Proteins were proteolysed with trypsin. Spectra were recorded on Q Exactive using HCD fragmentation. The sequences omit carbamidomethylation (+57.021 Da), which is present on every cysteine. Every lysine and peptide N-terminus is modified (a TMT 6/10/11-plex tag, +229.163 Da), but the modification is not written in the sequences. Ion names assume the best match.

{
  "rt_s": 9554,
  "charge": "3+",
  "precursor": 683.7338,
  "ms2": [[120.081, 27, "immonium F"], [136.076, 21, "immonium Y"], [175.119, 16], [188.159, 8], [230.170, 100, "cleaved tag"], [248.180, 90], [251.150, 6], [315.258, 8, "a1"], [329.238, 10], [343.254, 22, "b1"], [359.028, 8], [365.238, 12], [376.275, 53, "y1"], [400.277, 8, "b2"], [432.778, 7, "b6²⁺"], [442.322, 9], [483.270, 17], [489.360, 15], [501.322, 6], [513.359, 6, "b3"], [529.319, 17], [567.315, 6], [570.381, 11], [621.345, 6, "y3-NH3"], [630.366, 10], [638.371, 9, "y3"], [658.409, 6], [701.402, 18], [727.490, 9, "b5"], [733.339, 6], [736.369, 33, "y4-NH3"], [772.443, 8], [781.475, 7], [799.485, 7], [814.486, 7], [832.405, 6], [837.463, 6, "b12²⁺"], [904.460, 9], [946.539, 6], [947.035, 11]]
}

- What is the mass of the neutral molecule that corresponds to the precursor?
  The expression (m/z − 1.00728) × 3 evaluates to 2048.180 Da.

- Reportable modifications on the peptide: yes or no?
  The answer is no.

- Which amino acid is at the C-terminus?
  It is lysine (K).

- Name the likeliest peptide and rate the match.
  * LGILTHLYRDFDK, secure, 99%

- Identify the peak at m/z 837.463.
  At m/z 837.463 the ion is b12²⁺, which denotes the first 12 residues (LGILTHLYRDFD), charge 2+.

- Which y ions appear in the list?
  y1 and y3.